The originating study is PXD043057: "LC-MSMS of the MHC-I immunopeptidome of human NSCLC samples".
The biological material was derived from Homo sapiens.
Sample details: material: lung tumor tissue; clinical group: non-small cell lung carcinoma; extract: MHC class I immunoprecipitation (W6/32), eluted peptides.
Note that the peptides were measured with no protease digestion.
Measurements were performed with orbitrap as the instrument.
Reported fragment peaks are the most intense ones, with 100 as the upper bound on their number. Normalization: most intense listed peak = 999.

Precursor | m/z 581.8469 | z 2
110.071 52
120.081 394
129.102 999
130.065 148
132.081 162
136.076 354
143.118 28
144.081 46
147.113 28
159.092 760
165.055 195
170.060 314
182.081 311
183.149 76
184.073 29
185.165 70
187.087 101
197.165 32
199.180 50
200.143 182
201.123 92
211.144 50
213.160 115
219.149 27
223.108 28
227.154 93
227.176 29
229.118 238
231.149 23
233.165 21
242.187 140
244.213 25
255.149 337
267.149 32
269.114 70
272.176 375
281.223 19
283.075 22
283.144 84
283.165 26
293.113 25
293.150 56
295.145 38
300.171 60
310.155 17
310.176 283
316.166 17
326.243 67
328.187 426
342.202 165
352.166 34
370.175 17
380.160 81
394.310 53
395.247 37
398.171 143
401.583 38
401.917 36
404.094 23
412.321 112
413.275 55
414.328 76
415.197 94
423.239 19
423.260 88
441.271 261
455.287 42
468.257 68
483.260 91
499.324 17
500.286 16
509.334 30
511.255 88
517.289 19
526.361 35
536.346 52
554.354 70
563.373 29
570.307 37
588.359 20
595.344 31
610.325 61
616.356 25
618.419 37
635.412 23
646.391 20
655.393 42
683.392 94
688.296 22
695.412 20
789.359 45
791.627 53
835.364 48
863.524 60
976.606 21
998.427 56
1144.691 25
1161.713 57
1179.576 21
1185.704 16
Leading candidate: WLDLVLLKY, 0.99
Modifications: none
Elemental formula: C59H91N11O13
Calculated monoisotopic mass: 1161.6798 Da
Mass error: -0.5 ppm
Share of listed intensity explained: 35%
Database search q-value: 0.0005
Source protein: Adenylosuccinate synthetase isozyme 2 (ADSS2, P30520)
Location: 340-348
Observed mass: 1161.679 Da
Peak labels:
- imm W, 159.092
- internal DLV, 328.187
- a2, 272.176
- imm Y, 136.076
- y1, 182.081
- y2, 310.176
- internal LDLV, 441.271
- internal LDL, 342.202
- b3, 415.197
- y3, 423.260
- internal LVL, 326.243
- b2, 300.171
- y7, 863.524
- y2-NH3, 293.150
- y4, 536.346
- y5, 635.412
- y8, 976.606